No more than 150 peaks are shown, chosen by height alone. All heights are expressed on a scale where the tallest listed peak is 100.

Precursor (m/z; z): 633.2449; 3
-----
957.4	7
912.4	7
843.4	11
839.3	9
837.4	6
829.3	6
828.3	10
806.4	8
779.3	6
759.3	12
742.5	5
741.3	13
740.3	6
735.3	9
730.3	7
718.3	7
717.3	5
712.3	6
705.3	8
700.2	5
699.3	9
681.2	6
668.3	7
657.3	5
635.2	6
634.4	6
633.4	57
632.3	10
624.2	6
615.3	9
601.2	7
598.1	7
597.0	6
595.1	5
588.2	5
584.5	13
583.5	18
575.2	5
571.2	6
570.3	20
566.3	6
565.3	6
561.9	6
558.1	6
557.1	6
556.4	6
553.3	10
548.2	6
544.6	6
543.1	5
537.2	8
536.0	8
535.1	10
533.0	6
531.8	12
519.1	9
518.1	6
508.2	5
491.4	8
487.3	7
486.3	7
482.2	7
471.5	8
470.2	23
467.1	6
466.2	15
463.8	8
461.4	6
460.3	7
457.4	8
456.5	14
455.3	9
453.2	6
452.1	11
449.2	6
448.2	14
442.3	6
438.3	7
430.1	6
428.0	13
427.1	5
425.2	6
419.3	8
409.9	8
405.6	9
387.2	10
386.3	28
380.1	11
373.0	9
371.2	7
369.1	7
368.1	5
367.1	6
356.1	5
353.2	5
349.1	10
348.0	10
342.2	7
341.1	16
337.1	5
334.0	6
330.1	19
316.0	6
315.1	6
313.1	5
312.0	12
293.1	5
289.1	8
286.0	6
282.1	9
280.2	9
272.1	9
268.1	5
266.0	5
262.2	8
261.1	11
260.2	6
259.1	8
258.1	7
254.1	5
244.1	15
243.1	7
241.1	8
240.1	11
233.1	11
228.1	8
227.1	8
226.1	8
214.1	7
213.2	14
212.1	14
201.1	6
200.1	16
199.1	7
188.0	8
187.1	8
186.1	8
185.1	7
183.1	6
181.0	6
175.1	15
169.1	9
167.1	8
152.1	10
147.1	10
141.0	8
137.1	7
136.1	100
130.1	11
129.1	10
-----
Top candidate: MEPNEELEEEDS[Phospho]PGGR - confident
Error: +2.3 ppm | Matched intensity: 14% | Bonds covered: 10 of 15 | Residues the ladder does not order: M1-E2, P3-E5
Fragment ions:
mz,ion
175.1,y1
289.1,y3
386.3,y4
553.3,y5
668.3,y6
463.8,y8++
261.1,b2
601.2,b5
730.3,b6
843.4,b7
272.1,y3-NH3
570.3,y6-H3PO4
699.3,y7-H3PO4
233.1,a2
330.1,a3
387.2,y4 isotope
571.2,y6-H3PO4 isotope
700.2,y7-H3PO4 isotope

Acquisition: Derived from Mus musculus. Instrument for these spectra: Orbitrap Fusion Lumos. Fragment m/z values are accurate only to about 0.5.